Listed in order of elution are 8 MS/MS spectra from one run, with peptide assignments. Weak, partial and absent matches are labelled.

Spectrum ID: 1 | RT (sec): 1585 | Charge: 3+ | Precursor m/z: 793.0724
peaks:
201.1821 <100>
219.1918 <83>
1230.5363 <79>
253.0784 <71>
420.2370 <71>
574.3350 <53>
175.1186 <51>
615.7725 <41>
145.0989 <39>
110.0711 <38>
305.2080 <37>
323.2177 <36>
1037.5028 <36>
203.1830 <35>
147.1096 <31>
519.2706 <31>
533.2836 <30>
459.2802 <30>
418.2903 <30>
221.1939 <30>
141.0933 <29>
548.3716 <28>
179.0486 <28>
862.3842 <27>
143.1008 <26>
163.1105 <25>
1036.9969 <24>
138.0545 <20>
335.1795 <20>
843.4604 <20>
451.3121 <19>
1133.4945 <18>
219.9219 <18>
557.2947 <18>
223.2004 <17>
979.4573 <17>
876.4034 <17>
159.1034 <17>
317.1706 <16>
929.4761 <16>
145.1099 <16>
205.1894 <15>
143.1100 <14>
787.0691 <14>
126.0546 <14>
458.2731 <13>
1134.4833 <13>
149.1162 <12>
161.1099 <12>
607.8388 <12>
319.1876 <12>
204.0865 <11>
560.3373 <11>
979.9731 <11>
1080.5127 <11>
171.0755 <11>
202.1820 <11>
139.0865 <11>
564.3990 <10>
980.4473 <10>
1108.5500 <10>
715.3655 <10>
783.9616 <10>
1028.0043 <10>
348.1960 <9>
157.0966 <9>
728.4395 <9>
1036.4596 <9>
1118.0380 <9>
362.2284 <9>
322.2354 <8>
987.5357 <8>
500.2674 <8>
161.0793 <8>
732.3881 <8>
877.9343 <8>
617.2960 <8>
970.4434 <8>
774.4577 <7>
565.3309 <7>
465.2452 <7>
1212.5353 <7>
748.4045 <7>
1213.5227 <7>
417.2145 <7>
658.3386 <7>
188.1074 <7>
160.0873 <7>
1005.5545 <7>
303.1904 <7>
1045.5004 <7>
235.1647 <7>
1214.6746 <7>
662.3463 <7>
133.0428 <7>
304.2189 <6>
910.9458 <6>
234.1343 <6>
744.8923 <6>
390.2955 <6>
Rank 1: (itraq8)-DHTGK(itraq8)PPC(pam)PMDC(cam)AIR (likely, 75%)
Peaks accounted for:
110.0711  imm. H
133.0428  imm. C(cam)
175.1186  y1
420.2370  b1
519.2706  y4
557.2947  b2
565.3309  b5-H2O 2+
574.3350  b5 2+
615.7725  y10 2+
658.3386  b3
715.3655  b4
787.0691  parent-H2O 3+
862.3842  y7
910.9458  y13 2+
1036.9969  b13-NH3 2+
1037.5028  b13-NH3 2+ M+1
1045.5004  b13 2+
1133.4945  y9
1212.5353  y10-H2O
1213.5227  y10-NH3
1230.5363  y10

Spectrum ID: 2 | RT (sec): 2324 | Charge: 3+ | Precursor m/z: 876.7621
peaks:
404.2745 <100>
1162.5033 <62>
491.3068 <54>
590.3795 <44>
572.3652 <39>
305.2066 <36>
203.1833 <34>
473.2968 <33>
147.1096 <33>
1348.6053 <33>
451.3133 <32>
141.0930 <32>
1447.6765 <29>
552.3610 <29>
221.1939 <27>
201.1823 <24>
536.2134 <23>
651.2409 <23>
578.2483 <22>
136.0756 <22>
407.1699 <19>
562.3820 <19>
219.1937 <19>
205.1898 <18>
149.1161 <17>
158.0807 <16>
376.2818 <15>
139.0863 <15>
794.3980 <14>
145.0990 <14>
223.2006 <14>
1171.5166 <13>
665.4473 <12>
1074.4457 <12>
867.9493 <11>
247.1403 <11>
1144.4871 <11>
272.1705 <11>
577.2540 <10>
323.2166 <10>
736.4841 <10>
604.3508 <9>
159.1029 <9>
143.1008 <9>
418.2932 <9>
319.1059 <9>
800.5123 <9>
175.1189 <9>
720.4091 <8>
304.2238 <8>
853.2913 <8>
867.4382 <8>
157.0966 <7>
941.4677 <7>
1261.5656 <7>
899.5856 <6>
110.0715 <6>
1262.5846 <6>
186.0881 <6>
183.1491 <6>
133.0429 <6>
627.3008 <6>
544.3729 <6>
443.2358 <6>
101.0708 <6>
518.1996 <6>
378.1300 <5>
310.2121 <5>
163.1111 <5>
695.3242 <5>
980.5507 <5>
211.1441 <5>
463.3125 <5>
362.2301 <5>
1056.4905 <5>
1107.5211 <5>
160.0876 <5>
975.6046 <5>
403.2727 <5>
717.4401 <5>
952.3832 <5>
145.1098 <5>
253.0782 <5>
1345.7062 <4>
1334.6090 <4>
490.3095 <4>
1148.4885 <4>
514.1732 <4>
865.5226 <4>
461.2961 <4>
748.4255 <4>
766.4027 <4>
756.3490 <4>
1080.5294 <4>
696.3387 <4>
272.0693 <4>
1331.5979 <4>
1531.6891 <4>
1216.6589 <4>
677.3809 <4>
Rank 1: (itraq8)-GM(ox)EGVFN(deam)DYGQQDEALTK(itraq8) with an M+1 precursor (probable, 85%)
Peaks accounted for:
101.0708  imm. Q
136.0756  imm. Y
362.2301  b1
451.3133  y1
552.3610  y2
665.4473  y3
695.3242  b4
736.4841  y4
766.4027  a5
794.3980  b5
865.5226  y5
941.4677  b6
980.5507  y6
1056.4905  b7
1107.5211  b8-CH4SO
1171.5166  b8

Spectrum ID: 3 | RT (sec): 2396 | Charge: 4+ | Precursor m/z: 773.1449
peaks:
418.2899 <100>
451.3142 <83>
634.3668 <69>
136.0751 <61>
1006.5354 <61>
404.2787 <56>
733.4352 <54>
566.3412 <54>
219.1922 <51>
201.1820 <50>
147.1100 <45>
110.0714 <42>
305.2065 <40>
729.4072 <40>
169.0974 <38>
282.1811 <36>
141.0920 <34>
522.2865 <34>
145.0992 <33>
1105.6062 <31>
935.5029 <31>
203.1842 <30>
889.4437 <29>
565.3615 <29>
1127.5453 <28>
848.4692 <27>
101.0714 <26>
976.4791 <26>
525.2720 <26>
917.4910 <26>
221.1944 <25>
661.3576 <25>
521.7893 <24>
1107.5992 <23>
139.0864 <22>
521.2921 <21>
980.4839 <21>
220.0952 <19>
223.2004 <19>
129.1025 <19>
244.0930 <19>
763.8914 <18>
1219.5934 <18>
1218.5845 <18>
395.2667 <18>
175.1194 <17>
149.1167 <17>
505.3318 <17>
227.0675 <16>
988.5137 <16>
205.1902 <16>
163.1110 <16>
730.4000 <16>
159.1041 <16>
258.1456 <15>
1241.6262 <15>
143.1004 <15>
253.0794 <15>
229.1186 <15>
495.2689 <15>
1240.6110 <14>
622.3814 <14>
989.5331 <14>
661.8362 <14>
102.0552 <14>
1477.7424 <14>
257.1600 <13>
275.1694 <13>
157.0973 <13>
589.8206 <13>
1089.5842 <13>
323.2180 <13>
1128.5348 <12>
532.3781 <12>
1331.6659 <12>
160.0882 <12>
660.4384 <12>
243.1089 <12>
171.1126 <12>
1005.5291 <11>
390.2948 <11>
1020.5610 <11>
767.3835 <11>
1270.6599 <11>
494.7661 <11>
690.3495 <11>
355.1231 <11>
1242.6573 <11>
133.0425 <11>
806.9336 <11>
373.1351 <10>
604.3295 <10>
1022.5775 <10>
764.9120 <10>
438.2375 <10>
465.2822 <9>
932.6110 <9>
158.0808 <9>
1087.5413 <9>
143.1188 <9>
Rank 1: (itraq8)-VTEVN(deam)SAVEDQPALINQSC(cam)YDK(itraq8) (confident, 99%)
Peaks accounted for:
101.0714  imm. Q
102.0552  imm. E
133.0425  imm. C(cam)
136.0751  imm. Y
258.1456  SAV internal
282.1811  PAL internal
355.1231  EDQ-H2O internal
373.1351  EDQ internal
395.2667  PALI internal
404.2787  b1
451.3142  y1
505.3318  b2
566.3412  y2
634.3668  b3
729.4072  y3
733.4352  b4
806.9336  y11 2+
848.4692  b5
889.4437  y4
917.4910  b6-H2O
935.5029  b6
976.4791  y5
988.5137  b7-H2O
1006.5354  b7
1105.6062  b8
1218.5845  y7
1219.5934  y19-H2O 2+
1331.6659  y8
1477.7424  b11

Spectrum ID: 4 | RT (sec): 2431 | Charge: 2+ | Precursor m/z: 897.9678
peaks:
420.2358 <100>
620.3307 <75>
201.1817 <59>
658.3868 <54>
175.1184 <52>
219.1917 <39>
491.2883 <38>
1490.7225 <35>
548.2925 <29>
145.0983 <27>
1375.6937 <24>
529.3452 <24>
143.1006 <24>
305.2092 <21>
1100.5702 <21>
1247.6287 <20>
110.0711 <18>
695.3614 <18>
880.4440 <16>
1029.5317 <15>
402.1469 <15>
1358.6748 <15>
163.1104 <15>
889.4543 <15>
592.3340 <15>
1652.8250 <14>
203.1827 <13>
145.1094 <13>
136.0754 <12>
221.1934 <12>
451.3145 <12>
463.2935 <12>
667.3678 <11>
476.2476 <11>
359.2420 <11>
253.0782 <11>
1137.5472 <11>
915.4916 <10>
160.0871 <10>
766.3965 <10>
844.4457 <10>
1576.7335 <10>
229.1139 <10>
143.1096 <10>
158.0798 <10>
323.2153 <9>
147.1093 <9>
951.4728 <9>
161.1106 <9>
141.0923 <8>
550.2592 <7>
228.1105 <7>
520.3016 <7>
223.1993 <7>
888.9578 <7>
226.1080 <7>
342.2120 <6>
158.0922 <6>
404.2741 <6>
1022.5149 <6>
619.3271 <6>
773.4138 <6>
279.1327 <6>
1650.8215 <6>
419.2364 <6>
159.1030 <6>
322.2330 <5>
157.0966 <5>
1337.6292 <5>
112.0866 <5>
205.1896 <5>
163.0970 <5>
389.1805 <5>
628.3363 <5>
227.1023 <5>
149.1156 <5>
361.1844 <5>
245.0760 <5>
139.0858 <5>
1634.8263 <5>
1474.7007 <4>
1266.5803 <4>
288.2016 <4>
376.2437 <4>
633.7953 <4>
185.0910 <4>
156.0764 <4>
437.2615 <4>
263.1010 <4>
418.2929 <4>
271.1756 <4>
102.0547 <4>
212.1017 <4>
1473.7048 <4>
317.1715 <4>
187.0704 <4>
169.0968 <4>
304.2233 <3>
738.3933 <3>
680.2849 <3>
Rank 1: (itraq8)-N(deam)QFANAADEAVAIR (confident, 99%)
Peaks accounted for:
102.0547  imm. E
112.0866  imm. R-NH3
158.0922  y1-NH3
175.1184  y1
187.0704  AD internal
245.0760  DE internal
271.1756  y2-NH3
288.2016  y2
305.2092  tag ion
342.2120  y3-NH3
359.2420  y3
420.2358  b1
520.3016  a2
529.3452  y5
548.2925  b2
658.3868  y6
667.3678  a3
695.3614  b3
766.3965  b4
773.4138  y7
844.4457  y8
880.4440  b5
888.9578  parent-H2O 2+
889.4543  parent-NH3 2+
915.4916  y9
951.4728  b6
1022.5149  b7
1029.5317  y10
1100.5702  y11
1137.5472  b8
1247.6287  y12
1266.5803  b9
1337.6292  b10
1358.6748  y13-NH3
1375.6937  y13
1490.7225  b12-NH3

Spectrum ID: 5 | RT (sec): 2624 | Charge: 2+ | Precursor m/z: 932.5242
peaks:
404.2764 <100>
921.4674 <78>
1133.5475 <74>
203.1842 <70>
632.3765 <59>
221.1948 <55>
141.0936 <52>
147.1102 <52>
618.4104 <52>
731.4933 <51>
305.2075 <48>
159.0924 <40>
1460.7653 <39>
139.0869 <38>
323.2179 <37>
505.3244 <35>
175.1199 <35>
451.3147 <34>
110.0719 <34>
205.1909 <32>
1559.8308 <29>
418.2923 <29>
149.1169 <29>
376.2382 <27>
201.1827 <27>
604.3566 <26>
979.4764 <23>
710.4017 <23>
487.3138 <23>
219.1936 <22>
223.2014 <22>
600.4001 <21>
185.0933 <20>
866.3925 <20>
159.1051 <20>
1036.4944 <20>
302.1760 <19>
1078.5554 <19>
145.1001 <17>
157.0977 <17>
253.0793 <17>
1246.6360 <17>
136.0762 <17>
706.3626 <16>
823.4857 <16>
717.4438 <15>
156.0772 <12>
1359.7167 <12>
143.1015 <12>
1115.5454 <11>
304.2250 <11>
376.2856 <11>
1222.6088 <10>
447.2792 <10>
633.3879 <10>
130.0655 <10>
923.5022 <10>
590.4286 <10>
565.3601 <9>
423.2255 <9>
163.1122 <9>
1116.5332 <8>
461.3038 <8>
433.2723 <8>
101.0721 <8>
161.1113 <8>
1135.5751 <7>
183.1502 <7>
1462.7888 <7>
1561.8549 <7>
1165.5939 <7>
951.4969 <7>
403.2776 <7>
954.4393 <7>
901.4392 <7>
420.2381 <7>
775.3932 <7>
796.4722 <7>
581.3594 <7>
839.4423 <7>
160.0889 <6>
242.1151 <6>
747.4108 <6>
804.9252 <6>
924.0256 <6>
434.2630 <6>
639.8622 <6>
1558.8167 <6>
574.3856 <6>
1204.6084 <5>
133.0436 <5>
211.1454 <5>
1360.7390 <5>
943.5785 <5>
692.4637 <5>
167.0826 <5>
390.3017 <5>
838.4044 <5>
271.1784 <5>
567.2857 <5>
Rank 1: (itraq8)-VTILPN(deam)SSN(deam)TSGVLR (confident, 99%)
Peaks accounted for:
175.1199  y1
271.1784  y2-NH3
376.2856  a1
404.2764  b1
487.3138  b2-H2O
505.3244  b2
567.2857  y11 2+
590.4286  a3
600.4001  b3-H2O
618.4104  b3
632.3765  y6
731.4933  b4
747.4108  y7
921.4674  y9
943.5785  b6
1036.4944  y10
1115.5454  y11-H2O
1116.5332  y11-NH3
1133.5475  y11
1246.6360  y12
1359.7167  y13
1460.7653  y14
1558.8167  b13-H2O
1559.8308  b13-NH3

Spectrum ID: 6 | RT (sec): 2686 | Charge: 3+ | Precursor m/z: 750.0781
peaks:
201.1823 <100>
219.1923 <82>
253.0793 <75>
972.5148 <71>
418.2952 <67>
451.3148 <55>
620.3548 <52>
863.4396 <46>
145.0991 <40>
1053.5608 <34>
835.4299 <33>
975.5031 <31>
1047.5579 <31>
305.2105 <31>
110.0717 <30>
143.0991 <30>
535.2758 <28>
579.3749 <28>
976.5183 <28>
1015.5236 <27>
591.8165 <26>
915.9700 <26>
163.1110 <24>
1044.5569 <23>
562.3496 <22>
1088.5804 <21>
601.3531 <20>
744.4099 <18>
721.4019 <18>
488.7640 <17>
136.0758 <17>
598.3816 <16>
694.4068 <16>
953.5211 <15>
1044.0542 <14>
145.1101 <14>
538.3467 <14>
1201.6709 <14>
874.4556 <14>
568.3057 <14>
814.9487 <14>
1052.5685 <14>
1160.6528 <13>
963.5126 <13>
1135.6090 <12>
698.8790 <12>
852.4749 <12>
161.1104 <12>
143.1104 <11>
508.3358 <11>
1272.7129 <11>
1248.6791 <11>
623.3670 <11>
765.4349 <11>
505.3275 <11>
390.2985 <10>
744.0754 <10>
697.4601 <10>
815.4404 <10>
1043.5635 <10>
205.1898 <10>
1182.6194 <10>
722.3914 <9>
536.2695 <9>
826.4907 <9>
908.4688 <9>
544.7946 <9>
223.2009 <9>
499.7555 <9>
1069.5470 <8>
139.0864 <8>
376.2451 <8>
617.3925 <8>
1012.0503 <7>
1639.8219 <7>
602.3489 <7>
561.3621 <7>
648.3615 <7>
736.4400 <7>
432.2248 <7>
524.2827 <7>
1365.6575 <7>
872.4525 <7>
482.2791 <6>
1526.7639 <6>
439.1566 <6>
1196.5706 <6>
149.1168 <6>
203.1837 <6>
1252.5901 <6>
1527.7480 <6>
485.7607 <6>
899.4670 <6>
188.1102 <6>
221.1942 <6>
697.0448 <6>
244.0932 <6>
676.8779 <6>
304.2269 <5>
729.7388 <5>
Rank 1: unidentified

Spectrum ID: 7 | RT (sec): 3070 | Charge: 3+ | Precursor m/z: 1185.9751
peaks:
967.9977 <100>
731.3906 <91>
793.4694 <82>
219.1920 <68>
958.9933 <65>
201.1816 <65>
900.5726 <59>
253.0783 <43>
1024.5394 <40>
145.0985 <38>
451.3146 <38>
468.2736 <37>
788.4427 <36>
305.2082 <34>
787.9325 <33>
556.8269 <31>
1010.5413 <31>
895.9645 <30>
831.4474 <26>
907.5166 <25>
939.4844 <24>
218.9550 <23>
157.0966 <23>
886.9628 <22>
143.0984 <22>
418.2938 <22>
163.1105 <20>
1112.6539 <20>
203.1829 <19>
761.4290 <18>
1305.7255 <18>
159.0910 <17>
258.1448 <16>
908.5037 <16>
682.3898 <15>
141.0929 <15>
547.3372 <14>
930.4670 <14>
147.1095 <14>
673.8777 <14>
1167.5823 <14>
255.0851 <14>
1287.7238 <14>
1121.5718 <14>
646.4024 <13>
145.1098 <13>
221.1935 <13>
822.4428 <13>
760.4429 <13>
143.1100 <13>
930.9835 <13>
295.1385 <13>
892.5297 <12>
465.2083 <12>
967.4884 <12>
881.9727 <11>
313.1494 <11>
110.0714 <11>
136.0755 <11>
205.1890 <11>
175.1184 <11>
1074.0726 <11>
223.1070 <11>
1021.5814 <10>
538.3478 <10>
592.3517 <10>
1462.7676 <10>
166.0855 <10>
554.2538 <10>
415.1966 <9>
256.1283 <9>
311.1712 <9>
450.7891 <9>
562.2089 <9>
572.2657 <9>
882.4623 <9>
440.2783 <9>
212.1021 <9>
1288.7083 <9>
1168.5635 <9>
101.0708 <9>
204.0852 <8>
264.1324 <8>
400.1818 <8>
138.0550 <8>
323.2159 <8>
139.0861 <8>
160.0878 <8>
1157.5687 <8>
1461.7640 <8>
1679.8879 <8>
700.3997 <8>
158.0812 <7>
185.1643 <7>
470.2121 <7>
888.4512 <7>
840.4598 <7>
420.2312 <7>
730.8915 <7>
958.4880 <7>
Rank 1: (itraq8)-LEVNFPTTVPSQSTAPN(deam)VAIYEVPSASK(itraq8) (likely, 75%); or (itraq8)-LEVNFPTTVPSQSTAPNVAIYEVPSASK(itraq8) with an M+1 precursor (unlikely, 10%); or (itraq8)-LEVNFPTTVPSQ(deam)STAPNVAIYEVPSASK(itraq8) (unlikely, 5%)
The 1 Da shift has two readings: isotope or deamidation.
Peaks accounted for under the best match:
101.0708  imm. Q
136.0755  imm. Y
305.2082  tag ion
418.2938  b1
451.3146  y1
538.3478  y2
547.3372  b2
592.3517  y3-NH3
646.4024  b3
760.4429  b4
793.4694  y5
831.4474  y13-H2O 2+
840.4598  y13 2+
892.5297  y6
907.5166  b5
1021.5814  y7
1287.7238  b9-H2O
1288.7083  b9-NH3
1305.7255  b9
1679.8879  y13

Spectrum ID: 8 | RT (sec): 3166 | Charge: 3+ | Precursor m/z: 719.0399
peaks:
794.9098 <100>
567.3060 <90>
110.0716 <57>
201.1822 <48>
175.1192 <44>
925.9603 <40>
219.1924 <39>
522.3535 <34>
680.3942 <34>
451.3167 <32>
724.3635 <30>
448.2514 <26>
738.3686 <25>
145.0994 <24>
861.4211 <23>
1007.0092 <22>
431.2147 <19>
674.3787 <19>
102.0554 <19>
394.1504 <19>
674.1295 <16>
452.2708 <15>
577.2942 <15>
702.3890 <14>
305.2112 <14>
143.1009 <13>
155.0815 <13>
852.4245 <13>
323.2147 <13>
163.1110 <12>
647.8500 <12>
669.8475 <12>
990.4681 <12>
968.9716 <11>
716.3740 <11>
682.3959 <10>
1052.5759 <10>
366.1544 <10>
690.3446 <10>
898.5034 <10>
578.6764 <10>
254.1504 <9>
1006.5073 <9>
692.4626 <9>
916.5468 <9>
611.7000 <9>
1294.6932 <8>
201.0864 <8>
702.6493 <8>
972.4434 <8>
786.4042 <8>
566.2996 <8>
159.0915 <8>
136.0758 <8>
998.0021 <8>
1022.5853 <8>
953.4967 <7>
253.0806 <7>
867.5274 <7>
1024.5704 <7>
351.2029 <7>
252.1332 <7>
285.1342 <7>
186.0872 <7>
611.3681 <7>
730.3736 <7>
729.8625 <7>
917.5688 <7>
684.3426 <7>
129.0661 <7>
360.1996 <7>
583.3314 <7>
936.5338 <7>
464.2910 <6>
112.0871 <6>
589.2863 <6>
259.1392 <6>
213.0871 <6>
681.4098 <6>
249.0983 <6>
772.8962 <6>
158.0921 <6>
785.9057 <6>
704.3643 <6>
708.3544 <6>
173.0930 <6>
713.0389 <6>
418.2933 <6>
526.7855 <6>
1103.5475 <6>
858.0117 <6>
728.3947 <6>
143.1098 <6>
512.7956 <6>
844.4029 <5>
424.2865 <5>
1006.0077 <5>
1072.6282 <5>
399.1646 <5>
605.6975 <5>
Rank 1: no reliable match

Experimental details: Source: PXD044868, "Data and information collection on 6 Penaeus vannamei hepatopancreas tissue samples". Organism(s): Penaeus vannamei. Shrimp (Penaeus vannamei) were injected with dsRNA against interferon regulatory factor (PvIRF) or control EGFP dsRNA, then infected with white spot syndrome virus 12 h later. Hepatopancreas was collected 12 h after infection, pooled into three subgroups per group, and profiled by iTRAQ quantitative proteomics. Sample conditions: material: hepatopancreas; treatment: white spot syndrome virus infection; time: 12 h post infection. The proteins were cleaved with trypsin. Instrument of acquisition: Q Exactive HF.